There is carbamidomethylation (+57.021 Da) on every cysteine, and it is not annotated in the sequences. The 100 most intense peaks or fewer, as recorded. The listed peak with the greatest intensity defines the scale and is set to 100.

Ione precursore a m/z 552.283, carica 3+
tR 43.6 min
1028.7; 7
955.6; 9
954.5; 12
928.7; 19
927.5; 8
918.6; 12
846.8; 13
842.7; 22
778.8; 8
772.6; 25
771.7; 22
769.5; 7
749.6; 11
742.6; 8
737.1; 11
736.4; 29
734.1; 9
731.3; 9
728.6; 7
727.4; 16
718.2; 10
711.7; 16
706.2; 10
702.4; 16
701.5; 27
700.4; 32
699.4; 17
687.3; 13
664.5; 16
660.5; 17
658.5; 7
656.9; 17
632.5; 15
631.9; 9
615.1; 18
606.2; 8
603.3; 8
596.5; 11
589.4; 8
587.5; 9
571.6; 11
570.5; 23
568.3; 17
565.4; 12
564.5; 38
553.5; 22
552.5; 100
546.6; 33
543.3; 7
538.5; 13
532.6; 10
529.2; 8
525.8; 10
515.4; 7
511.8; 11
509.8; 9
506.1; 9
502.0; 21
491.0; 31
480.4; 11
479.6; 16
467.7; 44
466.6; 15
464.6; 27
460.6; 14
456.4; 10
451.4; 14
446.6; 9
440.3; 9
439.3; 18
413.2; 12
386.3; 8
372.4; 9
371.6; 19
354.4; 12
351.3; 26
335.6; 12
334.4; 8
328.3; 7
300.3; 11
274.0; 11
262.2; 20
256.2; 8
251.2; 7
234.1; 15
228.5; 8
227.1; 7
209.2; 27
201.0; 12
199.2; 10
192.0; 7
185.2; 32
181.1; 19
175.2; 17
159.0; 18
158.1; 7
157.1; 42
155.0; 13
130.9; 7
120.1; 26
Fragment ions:
175.2  y(1) +R
451.4  y(3) +FE
564.5  y(4) +L
927.5  y(7) +PEH
1028.7  y(8) +T
596.5  y(9)^2 +Y
631.9  y(10)^2 +A
700.4  y(11)^2 +H
467.7  y(11)^3
185.2  b(2) +AI
256.2  b(3) +A
413.2  b(8)^2
954.5  b(9) +E
157.1  a(2) or y(1)-H2O
464.6  y(7)^2 or b(5)
120.1  immonium F
565.4  y(4) isotope
955.6  b(9) isotope
Suggested sequence: AIAHAYTPEHLFER (confidence 99%)
Formula: C76H111N21O21
Share of listed intensity explained: 23%
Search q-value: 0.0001
Precursor neutral mass: 1653.827 Da

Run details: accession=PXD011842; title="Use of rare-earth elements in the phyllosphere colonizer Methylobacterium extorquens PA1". Species of origin: Methylorubrum extorquens PA1. Digestion was done with trypsin. Instrument = Orbitrap Fusion; fragmentation = HCD. Expect fragment mass errors of up to 0.5 m/z.